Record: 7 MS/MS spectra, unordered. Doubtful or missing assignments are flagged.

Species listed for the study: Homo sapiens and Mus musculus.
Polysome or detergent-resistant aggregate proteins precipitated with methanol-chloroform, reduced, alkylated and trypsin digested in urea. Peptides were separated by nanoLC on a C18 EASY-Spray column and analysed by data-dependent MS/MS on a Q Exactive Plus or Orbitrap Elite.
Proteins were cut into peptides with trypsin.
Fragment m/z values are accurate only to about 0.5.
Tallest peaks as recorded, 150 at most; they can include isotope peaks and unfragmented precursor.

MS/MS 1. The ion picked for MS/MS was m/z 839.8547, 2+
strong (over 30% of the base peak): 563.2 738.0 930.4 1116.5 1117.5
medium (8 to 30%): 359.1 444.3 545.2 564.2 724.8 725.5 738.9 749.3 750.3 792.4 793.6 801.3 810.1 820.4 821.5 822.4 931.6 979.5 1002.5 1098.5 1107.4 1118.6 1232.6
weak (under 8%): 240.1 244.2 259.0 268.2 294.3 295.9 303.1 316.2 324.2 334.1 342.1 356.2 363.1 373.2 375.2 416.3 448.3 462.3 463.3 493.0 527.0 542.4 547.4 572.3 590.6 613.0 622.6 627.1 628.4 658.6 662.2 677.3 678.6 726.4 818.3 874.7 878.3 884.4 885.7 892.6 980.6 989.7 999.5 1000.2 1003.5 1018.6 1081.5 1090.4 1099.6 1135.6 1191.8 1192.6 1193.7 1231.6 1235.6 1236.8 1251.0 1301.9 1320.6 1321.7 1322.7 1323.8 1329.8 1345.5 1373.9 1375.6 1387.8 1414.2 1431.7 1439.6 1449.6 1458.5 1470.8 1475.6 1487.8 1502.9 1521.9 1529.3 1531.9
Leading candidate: (+43.01)-AEEAQKTESVDNEGE
Posterior probability: 85%
Not ruled out: none of these (15%)
Source protein: High mobility group nucleosome-binding domain-containing protein 3 (HMGN3, Q15651)
Measured neutral mass: 1677.695 Da
Peaks accounted for: 334.1 y(3) | 448.3 y(4) | 563.2 y(5) | 662.2 y(6) | 749.3 y(7) | 878.3 y(8) | 979.5 y(9) | 1107.4 y(10) | 1235.6 y(11) | 373.2 b(3) | 444.3 b(4) | 572.3 b(5) | 801.3 b(7) | 930.4 b(8) | 1116.5 b(10) | 1231.6 b(11) | 1345.5 b(12) | 738.0 b(13)^2+ | 1090.4 y(10)-NH3 | 999.5 b(9)-H2O | 1098.5 b(10)-H2O | 545.2 y(5)-H2O or y(10)-H2O^2+ | 564.2 y(5) isotope | 750.3 y(7) isotope | 931.6 b(8) isotope | 980.6 y(9) isotope | 1117.5 b(10) isotope | 1236.8 y(11) isotope

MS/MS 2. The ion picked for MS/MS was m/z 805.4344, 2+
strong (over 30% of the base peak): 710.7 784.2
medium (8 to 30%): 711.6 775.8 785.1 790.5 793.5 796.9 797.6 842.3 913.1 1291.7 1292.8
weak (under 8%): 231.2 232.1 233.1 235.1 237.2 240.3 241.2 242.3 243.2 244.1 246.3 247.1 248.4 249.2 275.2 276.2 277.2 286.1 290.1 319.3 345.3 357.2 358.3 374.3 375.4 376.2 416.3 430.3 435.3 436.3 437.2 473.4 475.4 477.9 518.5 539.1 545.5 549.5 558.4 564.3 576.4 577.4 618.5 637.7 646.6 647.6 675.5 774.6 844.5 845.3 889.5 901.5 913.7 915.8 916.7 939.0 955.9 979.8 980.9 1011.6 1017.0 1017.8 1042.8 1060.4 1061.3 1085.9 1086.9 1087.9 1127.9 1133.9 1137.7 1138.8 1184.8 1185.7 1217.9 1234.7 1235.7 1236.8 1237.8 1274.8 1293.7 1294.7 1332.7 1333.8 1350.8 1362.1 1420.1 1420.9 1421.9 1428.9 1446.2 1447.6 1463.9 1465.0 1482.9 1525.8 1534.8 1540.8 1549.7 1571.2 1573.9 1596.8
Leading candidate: (+43.01)-FKGPFTDVVTTNLK
Posterior probability: 85%
Not ruled out: none of these (15%)
Measured neutral mass: 1608.854 Da
Peaks accounted for: 576.4 y(5) | 675.5 y(6) | 774.6 y(7) | 889.5 y(8) | 1234.7 y(11) | 1291.7 y(12) | 646.6 y(12)^2+ | 710.7 y(13)^2+ | 577.4 y(5) isotope | 1235.7 y(11) isotope | 1292.8 y(12) isotope

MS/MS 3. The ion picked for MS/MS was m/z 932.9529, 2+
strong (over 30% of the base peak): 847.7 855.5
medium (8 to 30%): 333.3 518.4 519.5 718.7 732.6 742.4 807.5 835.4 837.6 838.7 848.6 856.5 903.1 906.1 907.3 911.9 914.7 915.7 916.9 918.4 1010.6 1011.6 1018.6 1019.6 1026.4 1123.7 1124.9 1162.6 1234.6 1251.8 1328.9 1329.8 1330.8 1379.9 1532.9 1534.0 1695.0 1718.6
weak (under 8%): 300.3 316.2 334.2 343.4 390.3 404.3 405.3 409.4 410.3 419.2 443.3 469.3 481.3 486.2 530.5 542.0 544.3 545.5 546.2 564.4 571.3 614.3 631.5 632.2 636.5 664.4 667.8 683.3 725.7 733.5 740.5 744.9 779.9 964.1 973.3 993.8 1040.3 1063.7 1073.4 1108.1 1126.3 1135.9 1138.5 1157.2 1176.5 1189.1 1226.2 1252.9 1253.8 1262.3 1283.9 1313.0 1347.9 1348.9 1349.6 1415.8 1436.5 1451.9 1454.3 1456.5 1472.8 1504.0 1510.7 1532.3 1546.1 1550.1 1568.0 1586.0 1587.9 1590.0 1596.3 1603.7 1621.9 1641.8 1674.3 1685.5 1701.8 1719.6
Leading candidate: (+43.01)-QQWQQLYDTLNAWK
Posterior probability: 90%
Measured neutral mass: 1863.891 Da
Peaks accounted for: 333.3 y(2) | 404.3 y(3) | 518.4 y(4) | 631.5 y(5) | 732.6 y(6) | 1010.6 y(8) | 1123.7 y(9) | 1251.8 y(10) | 1379.9 y(11) | 300.3 b(2) | 486.2 b(3) | 742.4 b(5) | 855.5 b(6) | 1018.6 b(7) | 1234.6 b(9) | 1532.9 b(12) | 838.7 y(13)-H2O^2+ | 469.3 b(3)-NH3 | 837.6 b(6)-H2O | 1329.8 b(10)-H2O | 1701.8 b(13)-NH3 | 847.7 y(7) or y(13)^2+ | 405.3 y(3) isotope | 519.5 y(4) isotope | 856.5 b(6) isotope | 1011.6 y(8) isotope | 1019.6 b(7) isotope | 1124.9 y(9) isotope | 1252.9 y(10) isotope | 1330.8 b(10)-H2O isotope | 1534.0 b(12) isotope

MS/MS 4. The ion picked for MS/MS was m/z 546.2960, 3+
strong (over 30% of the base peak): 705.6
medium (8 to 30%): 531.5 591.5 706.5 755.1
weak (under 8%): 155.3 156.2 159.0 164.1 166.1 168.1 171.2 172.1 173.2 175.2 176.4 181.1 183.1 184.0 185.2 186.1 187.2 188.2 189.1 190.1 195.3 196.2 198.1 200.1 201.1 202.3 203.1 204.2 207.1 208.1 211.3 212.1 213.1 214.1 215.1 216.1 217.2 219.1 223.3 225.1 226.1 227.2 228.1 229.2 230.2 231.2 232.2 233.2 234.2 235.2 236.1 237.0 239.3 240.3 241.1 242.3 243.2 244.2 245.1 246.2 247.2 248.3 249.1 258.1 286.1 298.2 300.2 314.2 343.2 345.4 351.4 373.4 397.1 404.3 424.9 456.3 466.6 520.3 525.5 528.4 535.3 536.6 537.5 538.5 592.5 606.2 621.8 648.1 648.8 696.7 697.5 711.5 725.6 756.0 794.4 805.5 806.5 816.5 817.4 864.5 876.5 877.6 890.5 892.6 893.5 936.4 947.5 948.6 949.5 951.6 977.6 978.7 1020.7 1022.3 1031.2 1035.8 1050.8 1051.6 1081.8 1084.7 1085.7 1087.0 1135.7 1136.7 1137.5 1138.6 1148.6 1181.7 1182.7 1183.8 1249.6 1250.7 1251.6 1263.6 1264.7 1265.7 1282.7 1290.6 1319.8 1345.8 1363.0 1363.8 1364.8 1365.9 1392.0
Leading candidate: (+57.02)-AVDIPHMDIEALKK
Posterior probability: 35%
Not ruled out: none of these (65%)
Measured neutral mass: 1635.866 Da
Peaks accounted for: 591.5 y(10)^2+ | 648.1 y(11)^2+ | 705.6 y(12)^2+ | 755.1 y(13)^2+ | 228.1 b(2) | 200.1 a(2)

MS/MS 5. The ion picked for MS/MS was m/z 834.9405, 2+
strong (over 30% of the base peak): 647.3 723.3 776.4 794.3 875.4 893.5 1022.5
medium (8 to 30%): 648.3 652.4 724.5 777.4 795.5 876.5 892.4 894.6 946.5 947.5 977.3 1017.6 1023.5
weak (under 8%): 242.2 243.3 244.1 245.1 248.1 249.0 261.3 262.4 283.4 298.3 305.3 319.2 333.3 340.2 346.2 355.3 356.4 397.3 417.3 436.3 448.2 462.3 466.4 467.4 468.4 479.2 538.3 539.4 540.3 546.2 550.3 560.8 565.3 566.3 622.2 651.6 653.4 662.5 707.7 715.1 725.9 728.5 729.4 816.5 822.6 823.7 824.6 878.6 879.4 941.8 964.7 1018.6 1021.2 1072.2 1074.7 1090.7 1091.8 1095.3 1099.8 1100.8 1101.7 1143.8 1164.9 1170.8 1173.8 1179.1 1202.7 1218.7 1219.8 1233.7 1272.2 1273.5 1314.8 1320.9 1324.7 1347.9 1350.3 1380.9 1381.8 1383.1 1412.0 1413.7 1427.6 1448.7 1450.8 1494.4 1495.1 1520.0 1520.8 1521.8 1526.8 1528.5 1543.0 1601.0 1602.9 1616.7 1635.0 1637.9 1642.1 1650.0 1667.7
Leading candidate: (+27.99)-ALALAALAAVEPAC(+57.02)GSR
Posterior probability: 90%
Source protein: NEDD4 family-interacting protein 1 (NDFIP1, Q9BT67)
Measured neutral mass: 1667.866 Da
Peaks accounted for: 319.2 y(3) | 479.2 y(4) | 550.3 y(5) | 647.3 y(6) | 776.4 y(7) | 875.4 y(8) | 946.5 y(9) | 1017.6 y(10) | 539.4 b(6) | 652.4 b(7) | 723.3 b(8) | 794.3 b(9) | 893.5 b(10) | 1022.5 b(11) | 1101.7 b(12)-H2O | 540.3 b(6) isotope | 648.3 y(6) isotope | 653.4 b(7) isotope | 724.5 b(8) isotope | 777.4 y(7) isotope | 795.5 b(9) isotope | 876.5 y(8) isotope | 894.6 b(10) isotope | 947.5 y(9) isotope | 1018.6 y(10) isotope | 1023.5 b(11) isotope

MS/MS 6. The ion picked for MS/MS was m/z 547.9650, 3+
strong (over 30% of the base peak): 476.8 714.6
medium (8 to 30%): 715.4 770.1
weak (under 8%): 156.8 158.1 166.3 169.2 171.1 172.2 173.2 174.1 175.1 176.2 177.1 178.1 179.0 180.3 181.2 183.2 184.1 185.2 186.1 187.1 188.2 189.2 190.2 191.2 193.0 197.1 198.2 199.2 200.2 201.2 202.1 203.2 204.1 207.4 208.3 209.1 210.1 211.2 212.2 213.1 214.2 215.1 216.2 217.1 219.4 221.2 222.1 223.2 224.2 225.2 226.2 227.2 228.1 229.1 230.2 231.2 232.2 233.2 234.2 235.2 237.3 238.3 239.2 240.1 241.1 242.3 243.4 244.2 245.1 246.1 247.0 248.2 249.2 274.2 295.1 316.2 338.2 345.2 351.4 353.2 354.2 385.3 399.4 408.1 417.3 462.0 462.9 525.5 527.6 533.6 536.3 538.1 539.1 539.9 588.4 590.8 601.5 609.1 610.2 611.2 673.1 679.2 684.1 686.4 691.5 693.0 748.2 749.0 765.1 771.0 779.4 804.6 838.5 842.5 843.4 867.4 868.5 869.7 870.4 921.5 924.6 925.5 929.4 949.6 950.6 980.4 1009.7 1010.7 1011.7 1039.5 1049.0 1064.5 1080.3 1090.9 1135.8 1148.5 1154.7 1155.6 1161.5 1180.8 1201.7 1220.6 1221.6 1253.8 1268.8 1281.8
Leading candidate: LTPEEEEILNKK(+43.01)R
Posterior probability: 20%
Not ruled out: LTPEEEEILNK(+43.01)KR (15%); none of these (65%)
Measured neutral mass: 1640.873 Da
Peaks accounted for (top candidate): 714.6 y(11)^2+ | 476.8 y(11)^3+ | 215.1 b(2)

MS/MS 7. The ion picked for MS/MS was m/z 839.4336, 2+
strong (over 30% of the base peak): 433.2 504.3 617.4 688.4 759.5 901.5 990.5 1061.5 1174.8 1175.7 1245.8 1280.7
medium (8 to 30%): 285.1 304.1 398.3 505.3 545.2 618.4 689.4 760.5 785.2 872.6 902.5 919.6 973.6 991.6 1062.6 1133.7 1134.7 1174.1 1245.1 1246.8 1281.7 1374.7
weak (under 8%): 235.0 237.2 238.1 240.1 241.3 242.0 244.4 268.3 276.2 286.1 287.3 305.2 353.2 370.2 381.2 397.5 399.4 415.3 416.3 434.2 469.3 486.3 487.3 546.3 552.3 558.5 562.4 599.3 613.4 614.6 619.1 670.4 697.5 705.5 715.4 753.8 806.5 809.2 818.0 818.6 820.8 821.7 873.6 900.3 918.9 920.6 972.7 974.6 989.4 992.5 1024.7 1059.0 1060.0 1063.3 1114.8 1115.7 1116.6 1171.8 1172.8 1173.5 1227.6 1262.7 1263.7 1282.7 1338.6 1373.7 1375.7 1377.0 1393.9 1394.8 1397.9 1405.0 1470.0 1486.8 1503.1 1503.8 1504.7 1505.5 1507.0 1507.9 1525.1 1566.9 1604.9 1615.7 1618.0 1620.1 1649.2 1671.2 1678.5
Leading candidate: (+43.01)-QLIFC(+57.02)TLAALAEER
Posterior probability: 90%
Source protein: tRNA (guanine(27)-N(2))-dimethyltransferase (TRMT1L, Q7Z2T5)
Measured neutral mass: 1676.853 Da
Peaks accounted for: 304.1 y(2) | 433.2 y(3) | 504.3 y(4) | 617.4 y(5) | 688.4 y(6) | 759.5 y(7) | 872.6 y(8) | 973.6 y(9) | 1133.7 y(10) | 1280.7 y(11) | 1393.9 y(12) | 697.5 y(12)^2+ | 1507.0 y(13) | 285.1 b(2) | 398.3 b(3) | 545.2 b(4) | 705.5 b(5) | 806.5 b(6) | 919.6 b(7) | 990.5 b(8) | 1061.5 b(9) | 1174.8 b(10) | 1245.8 b(11) | 1374.7 b(12) | 1503.8 b(13) | 415.3 y(3)-H2O | 486.3 y(4)-H2O | 599.3 y(5)-H2O | 670.4 y(6)-H2O | 1262.7 y(11)-H2O | 901.5 b(7)-H2O | 370.2 a(3) | 399.4 b(3) isotope | 434.2 y(3) isotope | 505.3 y(4) isotope | 546.3 b(4) isotope | 618.4 y(5) isotope | 689.4 y(6) isotope | 760.5 y(7) isotope | 873.6 y(8) isotope | 920.6 b(7) isotope | 974.6 y(9) isotope | 991.6 b(8) isotope | 1062.6 b(9) isotope | 1134.7 y(10) isotope | 1175.7 b(10) isotope | 1246.8 b(11) isotope | 1281.7 y(11) isotope | 1394.8 y(12) isotope | 1504.7 b(13) isotope | 1507.9 y(13) isotope